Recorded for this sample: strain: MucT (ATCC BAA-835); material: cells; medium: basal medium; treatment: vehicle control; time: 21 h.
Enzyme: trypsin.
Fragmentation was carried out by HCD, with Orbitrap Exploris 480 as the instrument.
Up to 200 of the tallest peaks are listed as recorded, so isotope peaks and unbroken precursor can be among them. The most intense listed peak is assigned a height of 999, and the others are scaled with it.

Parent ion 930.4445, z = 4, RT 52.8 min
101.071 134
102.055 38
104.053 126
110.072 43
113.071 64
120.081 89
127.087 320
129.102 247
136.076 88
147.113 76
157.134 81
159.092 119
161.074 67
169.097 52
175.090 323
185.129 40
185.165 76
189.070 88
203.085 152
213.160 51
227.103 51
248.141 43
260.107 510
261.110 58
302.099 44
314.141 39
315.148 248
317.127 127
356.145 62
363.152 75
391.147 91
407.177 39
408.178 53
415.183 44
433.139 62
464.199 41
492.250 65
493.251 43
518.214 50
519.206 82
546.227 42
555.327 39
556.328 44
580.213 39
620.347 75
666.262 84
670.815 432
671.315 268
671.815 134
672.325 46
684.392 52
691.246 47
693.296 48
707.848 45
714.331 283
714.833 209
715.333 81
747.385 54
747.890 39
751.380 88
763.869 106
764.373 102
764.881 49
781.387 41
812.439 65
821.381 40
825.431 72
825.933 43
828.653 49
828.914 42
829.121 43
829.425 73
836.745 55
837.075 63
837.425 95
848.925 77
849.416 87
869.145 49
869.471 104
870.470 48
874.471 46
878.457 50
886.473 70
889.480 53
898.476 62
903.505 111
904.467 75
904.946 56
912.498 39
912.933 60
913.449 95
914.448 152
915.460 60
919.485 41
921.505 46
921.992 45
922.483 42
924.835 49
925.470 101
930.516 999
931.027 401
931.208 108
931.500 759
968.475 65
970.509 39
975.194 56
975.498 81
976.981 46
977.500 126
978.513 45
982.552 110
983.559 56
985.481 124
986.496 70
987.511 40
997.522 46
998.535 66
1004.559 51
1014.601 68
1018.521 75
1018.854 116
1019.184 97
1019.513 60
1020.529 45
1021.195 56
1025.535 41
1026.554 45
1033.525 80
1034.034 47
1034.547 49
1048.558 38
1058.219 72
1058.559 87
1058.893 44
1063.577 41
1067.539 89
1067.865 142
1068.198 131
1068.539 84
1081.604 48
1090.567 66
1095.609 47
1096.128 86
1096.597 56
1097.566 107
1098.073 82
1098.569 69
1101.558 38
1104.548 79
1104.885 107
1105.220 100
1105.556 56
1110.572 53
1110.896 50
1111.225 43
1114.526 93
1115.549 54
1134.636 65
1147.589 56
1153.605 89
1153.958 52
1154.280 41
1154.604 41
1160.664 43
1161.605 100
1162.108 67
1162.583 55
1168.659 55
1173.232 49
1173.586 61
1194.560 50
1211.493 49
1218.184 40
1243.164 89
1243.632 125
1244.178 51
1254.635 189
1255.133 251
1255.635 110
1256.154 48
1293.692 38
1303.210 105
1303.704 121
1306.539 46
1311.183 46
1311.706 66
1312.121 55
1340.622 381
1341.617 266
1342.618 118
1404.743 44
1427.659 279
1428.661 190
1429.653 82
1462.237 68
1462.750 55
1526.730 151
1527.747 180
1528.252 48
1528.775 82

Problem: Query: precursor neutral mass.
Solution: By the relation M = (m/z − 1.00728) × 4, M is 3717.749 Da.

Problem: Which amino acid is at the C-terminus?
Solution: K = lysine.

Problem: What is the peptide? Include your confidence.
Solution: AMGMQFMDDAIWQKLQQGIVSPEEAYMKCIEK (confidence 99%)

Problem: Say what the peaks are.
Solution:
m/z 101.071: Q immonium
m/z 102.055: E immonium
m/z 104.053: M immonium
m/z 120.081: F immonium
m/z 129.102: y1-H2O
m/z 136.076: Y immonium
m/z 147.113: y1
m/z 157.134: internal-AI-CO
m/z 159.092: W immonium
m/z 161.074: internal-MG-CO
m/z 175.090: a2
m/z 185.129: internal-AI
m/z 185.165: internal-IV-CO
m/z 189.070: internal-MG
m/z 203.085: b2
m/z 213.160: internal-IV
m/z 227.103: internal-PE
m/z 260.107: b3
m/z 261.110: b3 iso1
m/z 302.099: internal-DDA
m/z 315.148: internal-WQ
m/z 317.127: internal-GMQ
m/z 356.145: internal-PEE
m/z 363.152: a4
m/z 391.147: b4
m/z 407.177: internal-MQF
m/z 415.183: internal-DDAI
m/z 433.139: internal-MDDA
m/z 464.199: internal-GMQF
m/z 492.250: y4
m/z 493.251: y4 iso1
m/z 519.206: b5
m/z 556.328: internal-IWQK
m/z 620.347: y5
m/z 666.262: b6
m/z 670.815: y11^2+
m/z 671.315: y11^2+ iso1
m/z 671.815: y11^2+ iso2
m/z 714.331: y12^2+
m/z 714.833: y12^2+ iso1
m/z 715.333: y12^2+ iso2
m/z 751.380: y6
m/z 763.869: y13^2+
m/z 764.373: y13^2+ iso1
m/z 764.881: y13^2+ iso2
m/z 836.745: y21^3+
m/z 837.075: y21^3+ iso1
m/z 848.925: y15^2+
m/z 912.933: y16^2+
m/z 914.448: y7
m/z 915.460: y7 iso1
m/z 968.475: y8-NH3
m/z 976.981: y17^2+
m/z 985.481: y8
m/z 1033.525: y18^2+
m/z 1034.034: y18^2+ iso1
m/z 1067.539: y27^3+
m/z 1067.865: y27^3+ iso1
m/z 1068.198: y27^3+ iso2
m/z 1068.539: y27^3+ iso3
m/z 1097.566: y19^2+
m/z 1098.073: y19^2+ iso1
m/z 1098.569: y19^2+ iso2
m/z 1114.526: y9
m/z 1161.605: y20^2+
m/z 1162.108: y20^2+ iso1
m/z 1211.493: b11
m/z 1254.635: y21^2+
m/z 1255.133: y21^2+ iso1
m/z 1255.635: y21^2+ iso2
m/z 1311.183: y22^2+
m/z 1340.622: y11
m/z 1341.617: y11 iso1
m/z 1342.618: y11 iso2
m/z 1427.659: y12
m/z 1428.661: y12 iso1
m/z 1429.653: y12 iso2
m/z 1526.730: y13
m/z 1527.747: y13 iso1

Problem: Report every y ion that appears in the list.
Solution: y1, y4, y5, y6, y7, y8, y9, y11, y12, y13, y15, y16, y17, y18, y19, y20, y21, y22 and y27.

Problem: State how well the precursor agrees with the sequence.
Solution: Theory gives m/z 930.4416; the error is then +3.1 ppm.